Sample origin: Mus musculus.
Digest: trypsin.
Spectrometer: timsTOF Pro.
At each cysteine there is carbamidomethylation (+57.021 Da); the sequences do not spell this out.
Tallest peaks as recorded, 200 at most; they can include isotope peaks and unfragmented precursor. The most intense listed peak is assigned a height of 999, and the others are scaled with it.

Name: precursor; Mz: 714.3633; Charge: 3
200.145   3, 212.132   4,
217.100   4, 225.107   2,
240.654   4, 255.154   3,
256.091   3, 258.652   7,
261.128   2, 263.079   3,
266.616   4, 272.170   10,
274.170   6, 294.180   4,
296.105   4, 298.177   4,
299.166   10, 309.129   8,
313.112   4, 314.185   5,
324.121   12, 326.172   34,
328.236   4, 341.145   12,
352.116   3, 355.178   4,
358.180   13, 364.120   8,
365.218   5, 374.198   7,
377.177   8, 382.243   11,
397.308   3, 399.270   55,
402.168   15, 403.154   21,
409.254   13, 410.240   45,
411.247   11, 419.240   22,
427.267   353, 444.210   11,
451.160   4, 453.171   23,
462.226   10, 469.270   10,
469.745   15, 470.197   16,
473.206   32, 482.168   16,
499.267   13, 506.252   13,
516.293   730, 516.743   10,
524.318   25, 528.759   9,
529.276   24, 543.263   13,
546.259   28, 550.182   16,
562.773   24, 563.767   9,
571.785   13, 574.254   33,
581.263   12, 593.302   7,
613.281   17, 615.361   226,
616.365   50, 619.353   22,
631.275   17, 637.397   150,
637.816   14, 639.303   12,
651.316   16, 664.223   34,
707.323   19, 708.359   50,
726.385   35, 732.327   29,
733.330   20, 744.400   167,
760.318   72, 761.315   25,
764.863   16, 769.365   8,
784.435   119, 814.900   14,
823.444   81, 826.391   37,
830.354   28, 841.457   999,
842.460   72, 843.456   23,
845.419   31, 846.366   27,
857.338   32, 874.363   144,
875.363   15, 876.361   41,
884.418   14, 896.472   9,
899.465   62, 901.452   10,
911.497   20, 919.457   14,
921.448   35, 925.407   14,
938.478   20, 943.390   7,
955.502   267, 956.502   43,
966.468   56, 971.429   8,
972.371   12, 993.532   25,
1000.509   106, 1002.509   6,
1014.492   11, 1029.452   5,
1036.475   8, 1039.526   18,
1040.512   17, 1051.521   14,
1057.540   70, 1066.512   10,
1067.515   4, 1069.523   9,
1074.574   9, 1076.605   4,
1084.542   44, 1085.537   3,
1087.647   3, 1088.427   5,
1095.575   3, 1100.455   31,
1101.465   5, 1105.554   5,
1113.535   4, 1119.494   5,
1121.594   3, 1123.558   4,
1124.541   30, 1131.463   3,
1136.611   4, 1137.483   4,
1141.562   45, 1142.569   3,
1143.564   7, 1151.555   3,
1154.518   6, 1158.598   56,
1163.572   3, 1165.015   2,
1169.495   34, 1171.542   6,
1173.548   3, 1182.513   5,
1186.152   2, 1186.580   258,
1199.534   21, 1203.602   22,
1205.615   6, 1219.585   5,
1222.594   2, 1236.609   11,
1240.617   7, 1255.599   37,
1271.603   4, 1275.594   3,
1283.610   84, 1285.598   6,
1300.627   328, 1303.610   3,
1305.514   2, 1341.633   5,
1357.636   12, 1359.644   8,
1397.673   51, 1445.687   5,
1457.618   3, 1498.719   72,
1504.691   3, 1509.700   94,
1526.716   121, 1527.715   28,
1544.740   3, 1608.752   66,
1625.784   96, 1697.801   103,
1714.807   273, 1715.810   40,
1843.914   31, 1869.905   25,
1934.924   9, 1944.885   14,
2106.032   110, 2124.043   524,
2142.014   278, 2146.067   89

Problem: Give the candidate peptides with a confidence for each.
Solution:
- KANIPIM[+15.9949]DTGENPEVPFPR - 0.99

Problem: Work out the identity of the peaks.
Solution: 841.457 y7, 516.293 y4, 427.267 b4, 1300.627 b12, 1714.807 y15, 955.502 y8, 1186.580 b11, 615.361 y5, 744.400 y6, 637.397 b6, 1526.716 b14, 784.435 b7, 1000.509 b9, 1697.801 y15-17, 1625.784 b15, 1509.700 b14-17, 823.444 y7-18, 842.460 y7 iso1, 1498.719 a14, 1057.540 b10, 1608.752 b15-17, 899.465 b8, 399.270 a4, 1397.673 b13, 616.365 y5 iso1, 708.359 p-18^3, 410.240 b4-17, 1141.562 y10, 1084.542 y9, 956.502 y8 iso1, 1715.810 y15 iso1, 726.385 y6-18, 326.172 int. PEV, 574.254 int. PIM[+15.9949]DT, 473.206 int. PIM[+15.9949]D, 1124.541 y10-17, 1527.715 b14 iso1, 524.318 b5, 1869.905 b17, 993.532 b10-64, 562.773 y10-17^2, 529.276 b10^2, 843.456 y7 iso2, 419.240 y3, 938.478 y8-17, 1039.526 b10-18, 631.275 int. PIM[+15.9949]DTG, 1040.512 b10-17, 469.745 y8-17^2, 499.267 y4-17, 358.180 int. PIM[+15.9949], 409.254 b4-18, 341.145 int. ENP, 1357.636 y12, 411.247 b4-17 iso1, 272.170 y2, 364.120 int. M[+15.9949]DT, 258.652 y4^2, 314.185 b3, 1123.558 y10-18, 1085.537 y9 iso1, 1142.569 y10 iso1, 261.128 int. IM[+15.9949]